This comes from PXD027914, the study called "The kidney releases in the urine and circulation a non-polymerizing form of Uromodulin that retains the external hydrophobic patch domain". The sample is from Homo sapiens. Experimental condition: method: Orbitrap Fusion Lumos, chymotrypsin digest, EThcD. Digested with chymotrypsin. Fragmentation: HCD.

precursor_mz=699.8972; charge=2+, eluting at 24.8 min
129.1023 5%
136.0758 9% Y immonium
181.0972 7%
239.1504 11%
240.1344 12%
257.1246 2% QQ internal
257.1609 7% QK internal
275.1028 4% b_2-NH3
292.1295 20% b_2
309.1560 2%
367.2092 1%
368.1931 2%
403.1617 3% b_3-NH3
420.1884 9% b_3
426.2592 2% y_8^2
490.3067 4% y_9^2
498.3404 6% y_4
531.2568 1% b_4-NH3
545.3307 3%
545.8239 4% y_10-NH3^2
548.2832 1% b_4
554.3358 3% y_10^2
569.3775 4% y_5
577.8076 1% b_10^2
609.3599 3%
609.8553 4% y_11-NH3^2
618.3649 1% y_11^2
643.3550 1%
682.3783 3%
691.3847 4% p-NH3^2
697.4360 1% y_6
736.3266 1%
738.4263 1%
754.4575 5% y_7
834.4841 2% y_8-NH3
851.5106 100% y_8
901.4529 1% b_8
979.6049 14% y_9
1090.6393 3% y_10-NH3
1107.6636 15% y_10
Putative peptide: YQQKPGQAPRLL, high, 99%
Molecular formula: C63H103N19O17
Mass error: +1.4 ppm
Explained intensity: 81%
Neutral mass: 1397.780 Da
Residues whose order the peaks leave open: P9-R10